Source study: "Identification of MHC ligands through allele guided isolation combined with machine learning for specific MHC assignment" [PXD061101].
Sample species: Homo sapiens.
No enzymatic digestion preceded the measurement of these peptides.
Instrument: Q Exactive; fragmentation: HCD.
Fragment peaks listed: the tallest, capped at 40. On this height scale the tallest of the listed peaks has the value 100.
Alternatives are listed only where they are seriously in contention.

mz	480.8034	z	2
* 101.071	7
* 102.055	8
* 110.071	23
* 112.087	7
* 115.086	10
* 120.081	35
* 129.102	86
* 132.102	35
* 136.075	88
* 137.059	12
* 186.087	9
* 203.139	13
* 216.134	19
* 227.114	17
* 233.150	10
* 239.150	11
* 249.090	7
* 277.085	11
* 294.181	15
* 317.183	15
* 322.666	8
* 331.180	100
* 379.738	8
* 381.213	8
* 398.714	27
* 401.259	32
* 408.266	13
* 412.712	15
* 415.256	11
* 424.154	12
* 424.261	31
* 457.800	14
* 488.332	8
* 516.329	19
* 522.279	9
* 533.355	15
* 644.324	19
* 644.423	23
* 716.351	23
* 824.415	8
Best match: VRFLKGGAL [80%]; else LFVRKNAI [15%]
More than one sequence is compatible with the scan.
Measured neutral mass: 959.592 Da
Fragment ions under the best match: 112.087 [imm. R-NH3], 120.081 [imm. F], 132.102 [y(1)], 186.087 [GGA internal], 203.139 [y(2)], 239.150 [b(2)-NH3], 317.183 [y(4)], 379.738 [b(7)²⁺], 415.256 [b(8)²⁺], 488.332 [a(4)], 516.329 [b(4)], 644.423 [b(5)]